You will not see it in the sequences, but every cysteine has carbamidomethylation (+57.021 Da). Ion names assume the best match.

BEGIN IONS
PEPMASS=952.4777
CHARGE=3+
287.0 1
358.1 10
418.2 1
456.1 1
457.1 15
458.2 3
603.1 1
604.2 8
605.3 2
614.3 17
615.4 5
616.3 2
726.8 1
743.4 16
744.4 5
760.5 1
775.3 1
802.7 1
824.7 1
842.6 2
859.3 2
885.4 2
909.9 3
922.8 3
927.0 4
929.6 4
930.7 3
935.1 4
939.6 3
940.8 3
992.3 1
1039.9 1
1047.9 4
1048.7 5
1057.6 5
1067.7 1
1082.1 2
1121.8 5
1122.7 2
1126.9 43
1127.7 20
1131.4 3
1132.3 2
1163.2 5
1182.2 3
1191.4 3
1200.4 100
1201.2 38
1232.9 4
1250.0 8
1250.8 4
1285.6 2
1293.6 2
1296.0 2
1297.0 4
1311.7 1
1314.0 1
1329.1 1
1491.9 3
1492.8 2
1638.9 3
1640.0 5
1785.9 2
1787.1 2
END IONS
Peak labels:
ion	m/z
b3	358.1
b4	457.1
b4 iso1	458.2
b5	604.2
b5 iso1	605.3
y5	614.3
y5 iso1	615.4
y6 or b14 2+	743.4
y8	929.6
y8 iso1	930.7
y9	1057.6
b21 2+	1121.8
y21 2+	1126.9
y22 2+	1200.4
y23 2+	1250.0
b12	1311.7
Hits:
1) (+43.01)-DQAVFPQNGLVVSSVDVQSVEPVDQR | 0.40
2) none of these | 0.60

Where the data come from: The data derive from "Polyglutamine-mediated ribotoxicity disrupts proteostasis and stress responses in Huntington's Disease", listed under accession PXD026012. The study covers Homo sapiens and Mus musculus. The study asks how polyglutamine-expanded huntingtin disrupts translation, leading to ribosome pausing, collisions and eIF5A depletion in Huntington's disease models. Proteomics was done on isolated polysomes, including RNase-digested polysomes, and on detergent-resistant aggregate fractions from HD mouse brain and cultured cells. Sample conditions: method: CID, ion trap MS/MS peak list (MaxQuant). Digest: trypsin. Fragment masses are of low resolution, good to about 0.5 m/z.